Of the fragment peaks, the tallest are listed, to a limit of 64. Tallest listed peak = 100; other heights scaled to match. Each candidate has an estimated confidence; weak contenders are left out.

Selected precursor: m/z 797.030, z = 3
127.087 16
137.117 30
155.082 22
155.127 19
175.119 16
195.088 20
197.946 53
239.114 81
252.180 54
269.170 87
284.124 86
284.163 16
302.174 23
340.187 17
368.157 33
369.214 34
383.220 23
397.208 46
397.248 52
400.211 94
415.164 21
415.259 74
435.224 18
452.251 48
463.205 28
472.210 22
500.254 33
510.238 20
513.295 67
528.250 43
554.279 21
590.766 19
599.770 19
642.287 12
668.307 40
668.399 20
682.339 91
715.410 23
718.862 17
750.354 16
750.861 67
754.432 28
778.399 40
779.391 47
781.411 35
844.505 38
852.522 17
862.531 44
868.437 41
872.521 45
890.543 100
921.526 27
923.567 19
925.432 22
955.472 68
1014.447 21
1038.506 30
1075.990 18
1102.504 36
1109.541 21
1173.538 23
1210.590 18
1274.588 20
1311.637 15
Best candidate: THETGTTNTATTAM(ox)SSVGANHQR - almost certain, 99%
Mods: oxidation on M14
Chemical formula: C93H153N33O39S
Calculated mass: 2388.0724 Da
Share of listed intensity explained: 28%
Organism: Homo sapiens
Neutral mass: 2388.068 Da
Fragment matches: 175.119 = y1, 239.114 = b2, 368.157 = b3, 463.205 = b9-H2O^2, 472.210 = b9^2, 554.279 = y4, 599.770 = b12-H2O^2, 682.339 = y6, 781.411 = y7, 868.437 = y8, 955.472 = y9, 1014.447 = b10, 1038.506 = y10-CH4SO, 1075.990 = y21^2, 1102.504 = y10, 1109.541 = y11-CH4SO, 1173.538 = y11, 1210.590 = y12-CH4SO, 1274.588 = y12, 1311.637 = y13-CH4SO

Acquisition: Biological source: Homo sapiens. Recorded for this sample: strain: HEK293; material: cells; extract: total proteome; method: SILAC labelling; fraction: 12. Fragmentation was done with HCD.